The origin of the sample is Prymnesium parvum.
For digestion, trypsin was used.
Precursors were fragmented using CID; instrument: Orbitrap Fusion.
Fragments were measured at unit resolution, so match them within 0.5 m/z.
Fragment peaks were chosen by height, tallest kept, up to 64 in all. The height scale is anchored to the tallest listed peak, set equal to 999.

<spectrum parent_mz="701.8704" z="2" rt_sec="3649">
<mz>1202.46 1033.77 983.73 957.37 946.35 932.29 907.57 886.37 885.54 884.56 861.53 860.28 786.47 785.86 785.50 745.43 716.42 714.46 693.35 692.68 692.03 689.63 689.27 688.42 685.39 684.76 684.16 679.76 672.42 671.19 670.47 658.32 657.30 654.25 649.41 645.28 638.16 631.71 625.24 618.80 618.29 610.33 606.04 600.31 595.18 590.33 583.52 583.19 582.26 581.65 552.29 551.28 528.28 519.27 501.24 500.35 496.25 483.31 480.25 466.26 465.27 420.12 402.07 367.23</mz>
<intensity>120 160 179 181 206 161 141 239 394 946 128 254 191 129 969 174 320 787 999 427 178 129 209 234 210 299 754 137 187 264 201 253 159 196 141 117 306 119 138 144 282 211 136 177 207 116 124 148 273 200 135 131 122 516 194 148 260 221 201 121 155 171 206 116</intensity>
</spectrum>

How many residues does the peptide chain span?
It has 14 residues.

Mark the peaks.
y6 = 714.46, y7 = 785.50, y8 = 884.56, y9 = 983.73, b5 = 420.12, b6 = 519.27, b7 = 618.29, y4-H2O = 500.35, b6-H2O = 501.24, b7-H2O = 600.31, precursor-H2O²⁺ = 693.35

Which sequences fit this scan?
- SSSSAVVAPVLEEK (99%)

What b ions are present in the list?
b5, b6 and b7.

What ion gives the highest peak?
mz=693.35; ion=precursor-H2O²⁺; description=the whole peptide after loss of water

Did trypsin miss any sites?
Missed sites: 0.